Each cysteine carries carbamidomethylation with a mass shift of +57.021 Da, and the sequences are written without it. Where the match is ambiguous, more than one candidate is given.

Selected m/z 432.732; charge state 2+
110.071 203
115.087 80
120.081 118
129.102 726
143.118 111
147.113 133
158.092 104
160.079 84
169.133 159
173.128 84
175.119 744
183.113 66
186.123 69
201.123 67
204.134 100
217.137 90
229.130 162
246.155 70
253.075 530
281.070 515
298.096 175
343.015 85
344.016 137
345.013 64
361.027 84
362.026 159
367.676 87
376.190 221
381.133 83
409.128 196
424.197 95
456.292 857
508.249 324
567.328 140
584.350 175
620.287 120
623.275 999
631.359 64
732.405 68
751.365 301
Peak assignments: y1 +R at 175.12 | y4 +AFD at 508.25 | y5 +D at 623.28 | y6 +K at 751.37 | y6(2+) at 376.19 | y1-NH3 at 158.09 | y6-NH3(2+) at 367.68 | F immonium at 120.08
Plausible peptides:
1. IKDAFDR [0.98]
PTMs: none
Elemental formula: C38H61N11O12
Calculated mass: 863.4501 Da
Explained intensity: 34%
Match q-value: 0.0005
Source protein: 6-phosphogluconate dehydrogenase, decarboxylating (PGD, A0A3S5ZPM3)
Residues: 452-458
Protein's organism: Bos taurus
Order not fixed by the main ion series: A4-D6

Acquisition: This one is from Bos taurus. The sample: strain: Holstein; material: rumen epithelium. Digest: trypsin. Data were collected with HCD fragmentation on Q Exactive HF.